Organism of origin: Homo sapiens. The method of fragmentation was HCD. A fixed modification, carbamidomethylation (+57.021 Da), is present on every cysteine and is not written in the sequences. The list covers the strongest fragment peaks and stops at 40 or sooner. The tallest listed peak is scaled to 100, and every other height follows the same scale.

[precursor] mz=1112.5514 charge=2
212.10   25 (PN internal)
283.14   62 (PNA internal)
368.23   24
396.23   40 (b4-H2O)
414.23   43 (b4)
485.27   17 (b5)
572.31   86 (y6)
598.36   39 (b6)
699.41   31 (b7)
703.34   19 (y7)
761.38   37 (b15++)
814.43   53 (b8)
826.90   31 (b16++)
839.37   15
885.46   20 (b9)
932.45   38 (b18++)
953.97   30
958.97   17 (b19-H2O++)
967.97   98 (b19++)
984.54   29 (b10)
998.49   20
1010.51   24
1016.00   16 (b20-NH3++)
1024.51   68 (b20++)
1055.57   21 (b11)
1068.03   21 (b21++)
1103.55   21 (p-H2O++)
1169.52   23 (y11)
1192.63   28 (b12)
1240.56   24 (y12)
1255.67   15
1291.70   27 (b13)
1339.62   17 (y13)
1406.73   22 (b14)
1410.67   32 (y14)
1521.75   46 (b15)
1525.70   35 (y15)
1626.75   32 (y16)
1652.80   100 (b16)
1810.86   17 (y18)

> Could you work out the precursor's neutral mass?
2223.088 Da [(m/z − 1.00728) × 2].

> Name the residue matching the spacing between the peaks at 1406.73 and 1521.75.
The difference is 115.02, which corresponds to aspartate (D), residue mass 115.03.

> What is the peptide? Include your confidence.
KVADALTN[+0.9840]AVAHVDDMPNALSA (prob. 0.99)

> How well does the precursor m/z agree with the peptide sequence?
Since the calculated m/z is 1112.5494, the error works out to +1.8 ppm.

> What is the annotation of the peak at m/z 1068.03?
m/z 1068.03 represents b21++, namely the first 21 residues (KVADALTNAVAHVDDMPNALS), charge 2+.

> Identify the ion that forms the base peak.
m/z 1652.80 represents b16, namely the first 16 residues (KVADALTNAVAHVDDM), charge 1+.